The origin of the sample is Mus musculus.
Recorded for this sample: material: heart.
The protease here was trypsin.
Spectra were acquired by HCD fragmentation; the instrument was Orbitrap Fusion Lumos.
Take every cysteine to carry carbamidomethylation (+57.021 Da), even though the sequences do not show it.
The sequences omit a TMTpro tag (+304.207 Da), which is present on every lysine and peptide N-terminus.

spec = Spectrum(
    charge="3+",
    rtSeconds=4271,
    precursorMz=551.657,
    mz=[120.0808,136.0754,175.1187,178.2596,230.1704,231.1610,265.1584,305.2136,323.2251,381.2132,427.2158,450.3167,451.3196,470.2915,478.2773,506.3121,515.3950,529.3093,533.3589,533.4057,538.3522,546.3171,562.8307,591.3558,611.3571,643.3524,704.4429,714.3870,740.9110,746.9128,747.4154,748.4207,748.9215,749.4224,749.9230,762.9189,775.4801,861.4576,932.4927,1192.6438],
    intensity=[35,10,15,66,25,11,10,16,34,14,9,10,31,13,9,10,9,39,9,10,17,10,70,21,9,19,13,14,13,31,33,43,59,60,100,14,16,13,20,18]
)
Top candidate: RFLAFANPLSGR
Estimated probability: 99%
Modified residues: only the fixed ones
Monoisotopic mass: 1651.9483 Da
Bonds covered: 8 of 11
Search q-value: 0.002
Organism: Mus musculus
Order not shown by the fragments: F2-L3, L9-G11
Peak identities:
Imm-F: 120.0808
y1+: 175.1187
b1++: 231.1610
y5++: 265.1584
intact tag: 305.2136
b5++: 470.2915
y5+: 529.3093
b7++: 562.8307
b2-NH3+: 591.3558
b8++: 611.3571
y6+: 643.3524
b3-NH3+: 704.4429
y7+: 714.3870
b4-NH3+: 775.4801
y8+: 861.4576
y9+: 932.4927
y11+: 1192.6438